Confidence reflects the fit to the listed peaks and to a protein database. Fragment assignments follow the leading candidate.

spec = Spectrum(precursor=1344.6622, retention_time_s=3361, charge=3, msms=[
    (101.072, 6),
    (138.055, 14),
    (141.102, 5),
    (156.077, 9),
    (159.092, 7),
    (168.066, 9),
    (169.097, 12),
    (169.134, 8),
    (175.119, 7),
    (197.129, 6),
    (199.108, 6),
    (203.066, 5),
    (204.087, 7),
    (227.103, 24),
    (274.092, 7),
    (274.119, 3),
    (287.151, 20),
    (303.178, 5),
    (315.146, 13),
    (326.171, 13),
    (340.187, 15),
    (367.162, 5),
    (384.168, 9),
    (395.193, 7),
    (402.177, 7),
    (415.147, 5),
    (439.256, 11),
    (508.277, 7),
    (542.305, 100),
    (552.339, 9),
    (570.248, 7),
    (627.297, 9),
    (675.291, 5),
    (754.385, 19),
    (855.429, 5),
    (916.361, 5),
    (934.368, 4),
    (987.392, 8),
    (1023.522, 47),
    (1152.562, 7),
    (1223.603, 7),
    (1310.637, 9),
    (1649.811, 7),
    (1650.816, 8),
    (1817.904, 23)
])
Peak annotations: 175.119 -> y1 +R, 303.178 -> y3 +GA, 542.305 -> y6 +PAA, 754.385 -> y8 +PD, 855.429 -> y9 +T, 1023.522 -> y11 +PA, 1152.562 -> y12 +E, 1223.603 -> y13 +A, 1310.637 -> y14 +S, 1649.811 -> y17 +PEL, 1817.904 -> y19 +PA, 1650.816 -> y33++, 315.146 -> b2 +(+57.02)-AW, 402.177 -> b3 +S, 675.291 -> b5 +WS, 934.368 -> b8 +GDS, 384.168 -> b3-H2O, 570.248 -> b4-H2O, 916.361 -> b8-H2O, 987.392 -> b9-H2O, 101.072 -> a1, 287.151 -> a2, 141.102 -> internal-AP-CO, 169.097 -> internal-AP, 169.134 -> internal-PV-CO, 197.129 -> internal-PV, 199.108 -> internal-TP, 203.066 -> internal-DS, 227.103 -> internal-PE, 274.119 -> internal-WS, 326.171 -> internal-PVE, 340.187 -> internal-PEL, 395.193 -> internal-PAPE, 439.256 -> internal-PVEL, 508.277 -> internal-PAPEL, 552.339 -> internal-PVELL, 627.297 -> internal-PELSAE, 159.092 -> immonium W
Suggested sequence: (+57.02)-AWSWSGDSAPVELLLSDETLPAPELSAEPATPDPAAGAR (prob. 40%); anything else (prob. 60%)
Measured neutral mass: 4030.965 Da

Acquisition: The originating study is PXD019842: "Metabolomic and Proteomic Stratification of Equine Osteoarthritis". Origin (species): Equus caballus. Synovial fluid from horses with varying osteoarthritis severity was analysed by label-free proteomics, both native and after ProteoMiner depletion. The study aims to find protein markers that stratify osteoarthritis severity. Conditions of this sample: material: synovial fluid; extract: native (no depletion). Proteins were digested with trypsin. The instrument in this experiment was Q Exactive.